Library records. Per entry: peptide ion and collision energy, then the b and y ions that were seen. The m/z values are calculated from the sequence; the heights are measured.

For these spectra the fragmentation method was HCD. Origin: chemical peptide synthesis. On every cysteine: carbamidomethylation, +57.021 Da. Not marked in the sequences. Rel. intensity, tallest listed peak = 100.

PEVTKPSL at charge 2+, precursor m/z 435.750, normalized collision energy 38
mz=132.1019 relInt=40 label=y1
mz=219.1339 relInt=19 label=y2
mz=227.1026 relInt=75 label=b2
mz=316.1867 relInt=100 label=y3
mz=326.1711 relInt=16 label=b3
mz=326.6869 relInt=2 label=b6++
mz=427.2187 relInt=5 label=b4
mz=444.2816 relInt=23 label=y4
mz=545.3293 relInt=9 label=y5
mz=555.3137 relInt=5 label=b5
mz=644.3978 relInt=7 label=y6
mz=773.4404 relInt=6 label=y7

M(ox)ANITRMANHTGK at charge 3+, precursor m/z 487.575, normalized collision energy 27
mz=147.1128 relInt=8 label=y1
mz=204.1343 relInt=12 label=y2
mz=219.0798 relInt=19 label=b2
mz=221.6241 relInt=2 label=y4++
mz=305.1819 relInt=14 label=y3
mz=333.1227 relInt=5 label=b3
mz=352.1814 relInt=4 label=b6++
mz=417.7017 relInt=2 label=b7++
mz=446.2068 relInt=2 label=b4
mz=457.7349 relInt=4 label=y8++
mz=508.2587 relInt=33 label=y9++
mz=510.2417 relInt=3 label=b9++
mz=556.2838 relInt=10 label=y5
mz=564.8008 relInt=34 label=y10++
mz=578.7711 relInt=2 label=b10++
mz=621.8222 relInt=100 label=y11++
mz=627.3209 relInt=9 label=y6
mz=657.3408 relInt=57 label=y12++
mz=758.3614 relInt=4 label=y7
mz=1019.4761 relInt=4 label=b9

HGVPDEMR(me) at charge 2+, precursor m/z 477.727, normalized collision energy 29
mz=189.1346 relInt=10 label=y1
mz=195.0876 relInt=43 label=b2
mz=294.1561 relInt=42 label=b3
mz=320.1751 relInt=17 label=y2
mz=331.1523 relInt=3 label=y5++
mz=449.2177 relInt=16 label=y3
mz=506.2358 relInt=3 label=b5
mz=564.2446 relInt=3 label=y4
mz=635.2784 relInt=5 label=b6
mz=661.2974 relInt=100 label=y5
mz=760.3658 relInt=20 label=y6
mz=817.3873 relInt=64 label=y7